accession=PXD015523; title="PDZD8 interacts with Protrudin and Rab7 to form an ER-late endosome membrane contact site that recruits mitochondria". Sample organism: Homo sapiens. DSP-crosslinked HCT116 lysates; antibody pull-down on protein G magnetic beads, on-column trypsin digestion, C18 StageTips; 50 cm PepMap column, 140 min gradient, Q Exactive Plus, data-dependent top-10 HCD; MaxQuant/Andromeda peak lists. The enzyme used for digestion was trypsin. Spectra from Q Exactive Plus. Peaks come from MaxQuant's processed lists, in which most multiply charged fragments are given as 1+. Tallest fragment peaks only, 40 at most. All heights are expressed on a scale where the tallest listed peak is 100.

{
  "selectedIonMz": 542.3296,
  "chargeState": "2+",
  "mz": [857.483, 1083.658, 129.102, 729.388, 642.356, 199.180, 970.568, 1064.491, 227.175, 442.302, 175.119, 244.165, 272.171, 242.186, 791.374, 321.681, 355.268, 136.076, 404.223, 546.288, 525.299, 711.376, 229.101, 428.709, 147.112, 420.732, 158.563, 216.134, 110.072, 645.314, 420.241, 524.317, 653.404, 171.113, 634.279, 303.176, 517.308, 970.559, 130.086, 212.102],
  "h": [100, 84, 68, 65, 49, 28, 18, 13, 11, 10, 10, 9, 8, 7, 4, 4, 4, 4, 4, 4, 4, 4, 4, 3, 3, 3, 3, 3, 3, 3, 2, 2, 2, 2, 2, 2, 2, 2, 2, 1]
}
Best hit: ILKSPEIQR (confidence 0.99)
Monoisotopic mass: 1082.6448 Da
Precursor error: -0.1 ppm
Intensity explained: 73%
Species: Homo sapiens
Precursor neutral mass: 1082.645 Da
Order not shown by the fragments: P5-I7
Fragment annotation: y1 175.119, a2 199.180, KS internal 216.134, b2 227.175, LK internal 242.186, y2 303.176, y5^2+ 321.681, b3 355.268, y7-H2O^2+ 420.241, y7-NH3^2+ 420.732, b4 442.302, y5 642.356, y6-H2O 711.376, y6 729.388, y7 857.483, y8 970.568, p 1083.658